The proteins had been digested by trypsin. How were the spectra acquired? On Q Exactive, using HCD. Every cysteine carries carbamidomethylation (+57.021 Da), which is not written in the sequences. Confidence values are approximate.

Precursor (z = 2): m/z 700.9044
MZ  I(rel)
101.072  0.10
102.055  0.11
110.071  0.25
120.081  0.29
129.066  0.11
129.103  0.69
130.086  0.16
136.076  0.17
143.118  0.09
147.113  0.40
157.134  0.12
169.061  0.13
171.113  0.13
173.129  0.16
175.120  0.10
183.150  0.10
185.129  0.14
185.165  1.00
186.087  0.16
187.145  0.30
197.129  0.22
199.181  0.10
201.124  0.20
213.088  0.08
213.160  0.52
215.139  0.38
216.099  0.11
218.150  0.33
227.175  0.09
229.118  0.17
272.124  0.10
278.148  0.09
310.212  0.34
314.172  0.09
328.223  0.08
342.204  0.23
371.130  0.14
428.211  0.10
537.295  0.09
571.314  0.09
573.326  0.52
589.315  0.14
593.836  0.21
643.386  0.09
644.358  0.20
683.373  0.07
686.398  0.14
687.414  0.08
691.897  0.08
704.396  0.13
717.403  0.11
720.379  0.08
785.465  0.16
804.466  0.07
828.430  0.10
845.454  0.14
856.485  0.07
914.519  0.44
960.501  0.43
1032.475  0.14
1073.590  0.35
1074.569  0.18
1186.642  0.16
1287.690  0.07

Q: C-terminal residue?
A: K, that is, lysine.

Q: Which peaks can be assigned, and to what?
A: 147.113 y1 | 218.150 y2 | 589.315 y5 | 960.501 y8 | 1073.590 y9 | 537.295 y9++ | 593.836 y10++ | 644.358 y11++ | 215.139 b2 | 328.223 b3 | 129.103 y1-H2O | 130.086 y1-NH3 | 201.124 y2-NH3 | 571.314 y5-H2O | 197.129 b2-H2O | 310.212 b3-H2O | 187.145 a2 | 691.897 precursor-H2O++ | 342.204 internal-LLD | 101.072 immonium Q | 102.055 immonium E

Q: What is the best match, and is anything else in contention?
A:
  LTLLDQKLEEAK (very high, 99%)

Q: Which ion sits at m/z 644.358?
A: m/z 644.358 is due to y11++, that is, the last 11 residues (TLLDQKLEEAK), charge 2+.

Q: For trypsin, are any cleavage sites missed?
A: The count is 1, after K7.

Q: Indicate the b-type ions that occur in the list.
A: b2 and b3.